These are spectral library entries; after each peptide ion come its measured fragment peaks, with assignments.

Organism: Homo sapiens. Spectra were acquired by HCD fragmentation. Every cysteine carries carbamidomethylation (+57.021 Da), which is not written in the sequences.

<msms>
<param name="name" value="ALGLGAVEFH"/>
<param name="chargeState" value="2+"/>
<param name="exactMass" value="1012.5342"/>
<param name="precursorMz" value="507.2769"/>
<mz>110.072 120.081 129.103 143.119 156.078 157.134 169.134 171.114 175.120 181.098 183.114 185.130 197.130 199.182 225.197 226.157 228.135 229.119 231.114 242.151 244.167 250.988 251.151 253.194 268.166 271.178 285.136 296.198 299.172 300.156 301.064 302.062 303.147 310.216 326.173 327.240 329.186 339.169 357.178 359.240 367.236 370.248 376.189 387.168 398.243 405.180 414.181 425.243 432.191 459.225 472.329 476.255 486.240 504.249 509.279 531.260 557.273 602.294 641.307 646.357 659.318 674.348 772.400 829.425</mz>
<intensity>233 55 58 221 661 1000 17 108 24 24 21 477 76 21 44 20 94 65 26 638 92 20 26 75 15 61 167 20 94 22 17 18 430 47 16 114 17 25 84 15 24 19 19 49 16 17 175 16 172 18 25 19 21 46 17 136 23 61 44 16 395 18 58 263</intensity>
<annotation>"immonium H" "immonium F" "" "int LG-CO" "y1" "a2" "" "int LG" "" "" "" "b2" "" "" "" "" "int GLG" "int VE" "" "b3" "" "" "" "" "" "" "y2-H2O" "" "int GLGA" "int AVE" "" "" "y2" "" "" "" "" "" "int GAVE" "" "" "" "int VEF" "" "" "" "y3-H2O" "" "y3" "" "" "" "" "" "" "y4" "" "y5" "y6-H2O" "" "y6" "" "y7" "y8"</annotation>
</msms>
Est. probability: 0.99

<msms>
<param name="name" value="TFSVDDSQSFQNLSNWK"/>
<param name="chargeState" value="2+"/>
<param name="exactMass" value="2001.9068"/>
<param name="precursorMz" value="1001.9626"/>
<mz>147.113 159.113 221.129 249.123 318.146 333.192 336.155 389.218 407.231 417.162 417.214 435.224 447.236 532.241 534.268 550.251 632.252 647.355 665.275 716.291 734.306 752.306 753.381 754.370 761.395 834.392 844.347 862.356 866.476 867.453 869.398 872.425 877.905 878.404 880.374 884.474 889.456 949.394 967.391 984.444 984.944 992.958 993.453 1036.523 1096.459 1106.525 1114.458 1123.554 1224.521 1225.516 1234.593 1242.534 1251.610 1338.649 1356.584 1451.664 1453.666 1469.661 1539.665 1568.702 1667.763 1668.781 1754.787 1755.828</mz>
<intensity>220 65 388 390 272 454 300 83 65 119 300 76 348 62 1000 208 63 267 173 72 85 71 65 68 555 118 72 132 56 69 153 87 318 384 182 136 473 79 124 137 186 466 626 413 104 68 71 788 63 65 77 99 233 286 68 82 262 197 65 488 79 94 157 164</intensity>
<annotation>"y1" "" "a2" "b2" "b3-H2O" "y2" "b3" "" "a4" "int SVDD" "b4-H2O" "b4" "y3" "b5-H2O" "y4" "b5" "" "y5" "b6" "" "b7-H2O" "b7" "" "" "y6" "y14 2+" "" "b8-H2O" "" "" "y15-NH3 2+" "y7-NH3" "y15 2+" "y15 2+ isotope" "b8" "" "y7" "b9-H2O" "b9" "" "" "precursor-H2O 2+" "precursor-NH3 2+" "y8" "b10-H2O" "y9-NH3" "b10" "y9" "b11-H2O" "b11-NH3" "y10-NH3" "b11" "y10" "y11" "b12" "b13-H2O" "y12" "b13" "b14-NH3" "y13" "y14" "" "y15" ""</annotation>
</msms>
Est. probability: 0.99

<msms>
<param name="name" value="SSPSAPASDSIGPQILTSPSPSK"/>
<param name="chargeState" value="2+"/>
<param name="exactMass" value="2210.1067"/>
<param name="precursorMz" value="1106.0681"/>
<mz>167.083 213.089 230.079 238.121 254.117 256.132 261.158 331.201 341.149 343.164 371.159 376.154 394.176 412.186 426.201 430.198 444.212 458.194 465.201 466.206 475.224 476.226 477.230 515.288 518.260 539.288 540.222 541.224 553.265 602.319 610.290 611.294 612.300 626.283 638.286 639.291 640.296 703.367 704.322 816.451 876.378 891.478 891.971 987.420 1004.444 1019.047 1019.534 1135.471 1154.648 1211.676 1212.670 1250.513 1324.753 1325.746 1337.540 1411.803 1412.771 1438.594 1439.619 1614.854 1639.642 1769.756 1781.960 1782.925</mz>
<intensity>147 85 480 505 88 278 149 302 186 247 259 476 327 609 549 183 288 154 207 414 209 240 276 451 191 180 268 325 194 341 239 339 653 175 171 407 494 285 396 329 579 538 904 177 159 343 1000 234 399 863 999 236 88 127 357 160 287 386 84 147 261 139 423 804</intensity>
<annotation>"" "" "" "int PSA-H2O" "b3-H2O" "int PSA" "" "y3" "b4-H2O" "int SPSA" "int PASD" "" "" "b5-H2O" "" "b5" "" "int PASDS" "" "" "" "" "" "y5" "" "" "" "" "" "y6" "" "" "" "" "" "" "" "y7" "" "y8" "" "y18 2+" "y18 2+ isotope" "" "" "y21 2+" "" "" "y11" "y12" "y12 isotope" "" "y13" "y13 isotope" "" "y14" "" "" "" "" "" "" "y18" ""</annotation>
</msms>
Est. probability: 0.99